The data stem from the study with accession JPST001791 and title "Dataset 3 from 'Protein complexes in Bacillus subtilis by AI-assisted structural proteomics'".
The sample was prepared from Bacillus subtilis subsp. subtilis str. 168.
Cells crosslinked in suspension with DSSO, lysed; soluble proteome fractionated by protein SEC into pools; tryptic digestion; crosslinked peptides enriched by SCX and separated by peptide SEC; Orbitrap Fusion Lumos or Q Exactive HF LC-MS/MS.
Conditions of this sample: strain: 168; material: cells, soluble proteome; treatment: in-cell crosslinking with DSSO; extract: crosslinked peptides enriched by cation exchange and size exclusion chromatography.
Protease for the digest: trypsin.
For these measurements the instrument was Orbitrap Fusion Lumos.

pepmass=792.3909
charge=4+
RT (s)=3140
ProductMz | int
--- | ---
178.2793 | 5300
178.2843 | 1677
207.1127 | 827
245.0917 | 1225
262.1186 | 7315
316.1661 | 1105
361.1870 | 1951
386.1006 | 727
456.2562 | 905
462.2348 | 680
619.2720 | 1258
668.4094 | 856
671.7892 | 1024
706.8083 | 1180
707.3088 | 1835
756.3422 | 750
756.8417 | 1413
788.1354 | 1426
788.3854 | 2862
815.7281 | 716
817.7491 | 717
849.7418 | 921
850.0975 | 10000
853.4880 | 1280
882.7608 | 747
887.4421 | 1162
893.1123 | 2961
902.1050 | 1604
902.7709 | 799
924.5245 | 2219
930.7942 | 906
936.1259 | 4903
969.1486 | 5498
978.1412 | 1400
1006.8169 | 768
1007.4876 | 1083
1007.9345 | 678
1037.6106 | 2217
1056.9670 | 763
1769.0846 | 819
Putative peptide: FNVEEPASEQHIDAGGYDAVIAANVLHATK - highly likely
Mods: none; Elemental formula: C139H212N38O47; Theoretical neutral mass: 3165.5367 Da; Share of listed intensity explained: 65%; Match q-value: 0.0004; Species: Bacillus subtilis; Measured neutral mass: 3165.534 Da; Residues whose order the peaks leave open: F1-N2, A7-V20, A23-N24, V25-L26, H27-T29
Peak labels: 850.0975 (y(25)^3), 262.1186 (b(2)), 969.1486 (y(28)^3), 936.1259 (y(27)^3), 893.1123 (y(26)^3), 788.3854 (p-NH3^4 13C), 924.5245 (y(9)), 1037.6106 (y(10)), 361.1870 (b(3)), 788.1354 (p-NH3^4), 853.4880 (y(8)), 619.2720 (b(5)), 245.0917 (b(2)-NH3), 1007.4876 (b(29)^3), 456.2562 (y(4)), 668.4094 (y(6)), 1056.9670 (b(20)-NH3^2), 817.7491 (y(24)^3)